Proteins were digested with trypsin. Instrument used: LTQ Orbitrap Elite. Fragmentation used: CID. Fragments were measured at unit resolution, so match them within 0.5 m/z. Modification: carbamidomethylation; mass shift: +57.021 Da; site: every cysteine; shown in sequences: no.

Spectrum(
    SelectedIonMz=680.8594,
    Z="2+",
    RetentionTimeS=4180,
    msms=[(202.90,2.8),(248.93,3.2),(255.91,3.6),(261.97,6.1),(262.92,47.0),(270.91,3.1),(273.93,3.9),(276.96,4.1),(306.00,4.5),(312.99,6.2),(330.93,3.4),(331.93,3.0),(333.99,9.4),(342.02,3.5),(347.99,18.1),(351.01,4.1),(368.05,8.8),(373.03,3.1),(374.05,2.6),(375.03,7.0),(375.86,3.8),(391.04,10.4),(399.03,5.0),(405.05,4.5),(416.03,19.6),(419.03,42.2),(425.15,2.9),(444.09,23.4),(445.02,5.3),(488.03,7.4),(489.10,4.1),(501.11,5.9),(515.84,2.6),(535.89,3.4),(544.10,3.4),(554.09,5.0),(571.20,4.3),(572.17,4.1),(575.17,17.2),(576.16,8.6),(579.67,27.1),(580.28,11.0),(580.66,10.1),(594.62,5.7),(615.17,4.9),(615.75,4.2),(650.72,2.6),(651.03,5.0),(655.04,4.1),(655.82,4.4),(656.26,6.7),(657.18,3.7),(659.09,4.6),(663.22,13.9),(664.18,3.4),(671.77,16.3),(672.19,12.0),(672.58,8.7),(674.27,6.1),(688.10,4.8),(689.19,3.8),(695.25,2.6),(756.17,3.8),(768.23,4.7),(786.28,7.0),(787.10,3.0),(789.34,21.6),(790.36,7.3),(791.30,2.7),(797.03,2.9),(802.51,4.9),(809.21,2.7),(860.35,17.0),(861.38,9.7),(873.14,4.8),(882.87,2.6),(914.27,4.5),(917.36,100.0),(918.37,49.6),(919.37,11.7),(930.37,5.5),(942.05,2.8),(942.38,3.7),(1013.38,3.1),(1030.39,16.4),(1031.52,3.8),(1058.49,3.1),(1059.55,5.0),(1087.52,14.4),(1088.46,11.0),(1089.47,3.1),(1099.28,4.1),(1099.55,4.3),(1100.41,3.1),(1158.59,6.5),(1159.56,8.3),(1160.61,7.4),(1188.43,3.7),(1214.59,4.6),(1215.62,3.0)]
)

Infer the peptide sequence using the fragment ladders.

Precursor: m/z 680.8594; charge: 2+; neutral mass: 1359.704 Da.

y series, reading in from the C-terminus, initial value water plus a proton (19.018):
y2 261.97: +242.95 = a gap (could be D + K/Q, or E + N, or G + W, or R + S, in either order)
y3 375.03: +113.06 = L/I
y5 575.17: +200.14 = a gap (could be A + E, or L/I + S, or T + V, in either order)
y6 674.27: +99.10 = V
y7 789.34: +115.07 = D
y8 860.35: +71.01 = A
y9 917.36: +57.01 = G
y10 1030.39: +113.03 = L/I
y11 1087.52: +57.13 = G
y12 1158.59: +71.07 = A
Interval from the last y ion to the full peptide (MH+): 202.12 = a gap (could be A + M, or D + S, or T + T, in either order)

b fragments, read from the N-terminus, starting with one proton (1.007):
b2 202.90: +201.89 = a gap (could be A + M, or D + S, or T + T, in either order)
b3 273.93: +71.03 = A
b4 330.93: +57.00 = G
b5 444.09: +113.16 = L/I
b6 501.11: +57.02 = G
b7 572.17: +71.06 = A
b9 786.28: +214.11 = a gap (could be D + V, or L/I + T, in either order)
b ion 1099.55: +313.27 = a stretch of undetermined residues
b ion 1214.59: +115.04 = D
(MH+ - H2O) less the final b ion: 128.11 = K/Q

That gives [201.89]AGLGADV[200.14]LD(K/Q); these steps do not settle the rest. Mass does not tell L from I, so L stands for either.

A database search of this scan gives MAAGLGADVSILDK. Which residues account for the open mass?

MA accounts for the 201.89 gap (calc. 202.078).
SI accounts for the 200.14 gap (calc. 200.116).
Its calculated mass is 1359.707 Da, and the precursor gives 1359.704.

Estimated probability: 99%
Interpreted peaks:
* 261.97 = y(2)
* 375.03 = y(3)
* 575.17 = y(5)
* 674.27 = y(6)
* 789.34 = y(7)
* 860.35 = y(8)
* 917.36 = y(9)
* 1030.39 = y(10)
* 1087.52 = y(11)
* 1158.59 = y(12)
* 579.67 = y(12)(2+)
* 202.90 = b(2)
* 273.93 = b(3)
* 330.93 = b(4)
* 444.09 = b(5)
* 501.11 = b(6)
* 572.17 = b(7)
* 786.28 = b(9)
* 1099.55 = b(12)
* 1214.59 = b(13)
* 656.26 = y(6)-H2O
* 255.91 = b(3)-H2O
* 312.99 = b(4)-H2O
* 554.09 = b(7)-H2O
* 768.23 = b(9)-H2O
* 416.03 = a(5)
* 671.77 = parent-H2O(2+)
* 445.02 = b(5) M+1
* 576.16 = y(5) M+1
* 787.10 = b(9) M+1
* 790.36 = y(7) M+1
* 861.38 = y(8) M+1
* 918.37 = y(9) M+1
* 1031.52 = y(10) M+1
* 1088.46 = y(11) M+1
* 1100.41 = b(12) M+1
* 1215.62 = b(13) M+1